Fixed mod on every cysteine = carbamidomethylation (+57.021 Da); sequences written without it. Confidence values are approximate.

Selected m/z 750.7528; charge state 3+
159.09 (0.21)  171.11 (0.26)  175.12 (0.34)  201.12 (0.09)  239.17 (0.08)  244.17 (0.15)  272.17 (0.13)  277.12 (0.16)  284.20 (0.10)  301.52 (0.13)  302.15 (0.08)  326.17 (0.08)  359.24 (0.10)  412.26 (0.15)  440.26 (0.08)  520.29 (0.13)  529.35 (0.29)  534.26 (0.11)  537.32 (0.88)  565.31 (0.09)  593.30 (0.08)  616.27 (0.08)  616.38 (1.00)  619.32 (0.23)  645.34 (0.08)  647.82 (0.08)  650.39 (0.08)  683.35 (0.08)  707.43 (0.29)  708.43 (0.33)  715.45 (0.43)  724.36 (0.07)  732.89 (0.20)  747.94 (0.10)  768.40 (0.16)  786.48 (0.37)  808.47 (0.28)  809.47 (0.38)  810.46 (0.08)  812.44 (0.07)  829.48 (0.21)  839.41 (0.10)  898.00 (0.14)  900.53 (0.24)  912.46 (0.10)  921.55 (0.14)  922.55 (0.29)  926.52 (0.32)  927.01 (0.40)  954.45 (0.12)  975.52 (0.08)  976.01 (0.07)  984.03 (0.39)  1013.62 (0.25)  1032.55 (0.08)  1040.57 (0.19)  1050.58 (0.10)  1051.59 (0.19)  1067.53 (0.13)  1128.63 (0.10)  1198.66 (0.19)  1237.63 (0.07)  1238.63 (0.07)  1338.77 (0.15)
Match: GLLDGHYRPLDLNAVSGILAR
Certainty: very high
Modifications: none
Chemical formula: C100H164N30O29
Monoisotopic mass: 2249.2280 Da
Error: +3.8 ppm
Cleavages seen: 16 of 20
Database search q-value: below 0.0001
Protein match: ATP-dependent 6-phosphofructokinase (pfkA, A0ABY6IBV3)
Protein positions: 43-63
Organism: Streptomyces peucetius
Peak assignments: 171.11 b2 | 175.12 y1 | 284.20 b3 | 326.17 int PLD | 359.24 y3 | 529.35 y5 | 565.31 a6 | 593.30 b6 | 616.38 y6 | 619.32 b11++ | 715.45 y7 | 724.36 b13-NH3++ | 732.89 b13++ | 747.94 y14++ | 768.40 b14++ | 786.48 y8 | 829.48 y15++ | 898.00 y16++ | 900.53 y9 | 912.46 b8 | 926.52 y17++ | 927.01 y17++ M+1 | 975.52 y18-NH3++ | 984.03 y18++ | 1013.62 y10 | 1040.57 y19++ | 1128.63 y11 | 1237.63 b11 | 1238.63 b11 M+1 | 1338.77 y13
Likely co-fragmented peptide: LGMFELTGLPPAPR (2+, m/z 749.91): 272.17 y2 | 302.15 b3 | 440.26 y4 | 537.32 y5 | 808.47 y8 | 921.55 y9

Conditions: This one is from Streptomyces peucetius subsp. caesius. Protease for the digest: trypsin. Instrument = Q Exactive HF; fragmentation = HCD.